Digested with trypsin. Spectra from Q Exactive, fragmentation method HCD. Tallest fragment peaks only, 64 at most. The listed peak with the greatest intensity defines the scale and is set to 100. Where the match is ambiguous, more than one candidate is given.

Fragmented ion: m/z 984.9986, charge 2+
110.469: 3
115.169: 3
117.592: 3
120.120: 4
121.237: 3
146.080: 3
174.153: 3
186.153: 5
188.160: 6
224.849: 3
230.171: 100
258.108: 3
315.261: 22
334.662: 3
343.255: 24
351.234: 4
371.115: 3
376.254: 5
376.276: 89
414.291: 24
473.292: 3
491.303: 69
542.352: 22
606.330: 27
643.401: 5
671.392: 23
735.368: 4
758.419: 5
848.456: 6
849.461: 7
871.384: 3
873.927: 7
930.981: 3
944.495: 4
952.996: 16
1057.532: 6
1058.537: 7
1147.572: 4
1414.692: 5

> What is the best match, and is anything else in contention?
(tmt)-LAQESTM(ox)DIEN(deam)DK(tmt)
Confidence: 99%

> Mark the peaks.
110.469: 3 [none]
115.169: 3 [none]
117.592: 3 [none]
120.120: 4 [none]
121.237: 3 [none]
146.080: 3 [none]
174.153: 3 [none]
186.153: 5 [none]
188.160: 6 [none]
224.849: 3 [none]
230.171: 100 [intact tag]
258.108: 3 [int. QE]
315.261: 22 [a1]
334.662: 3 [none]
343.255: 24 [b1]
351.234: 4 [none]
371.115: 3 [none]
376.254: 5 [none]
376.276: 89 [y1]
414.291: 24 [b2]
473.292: 3 [y2-H2O]
491.303: 69 [y2]
542.352: 22 [b3]
606.330: 27 [y3]
643.401: 5 [a4]
671.392: 23 [b4]
735.368: 4 [y4]
758.419: 5 [b5]
848.456: 6 [y5]
849.461: 7 [none]
871.384: 3 [none]
873.927: 7 [none]
930.981: 3 [none]
944.495: 4 [none]
952.996: 16 [prec-CH4SO 2+]
1057.532: 6 [b8-CH4SO]
1058.537: 7 [b8-CH4SO 13C]
1147.572: 4 [y8-CH4SO]
1414.692: 5 [b11-CH4SO]

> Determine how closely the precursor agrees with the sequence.
Theoretical m/z 984.9954; mass error +3.2 ppm.

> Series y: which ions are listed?
y1, y2, y3, y4 and y5.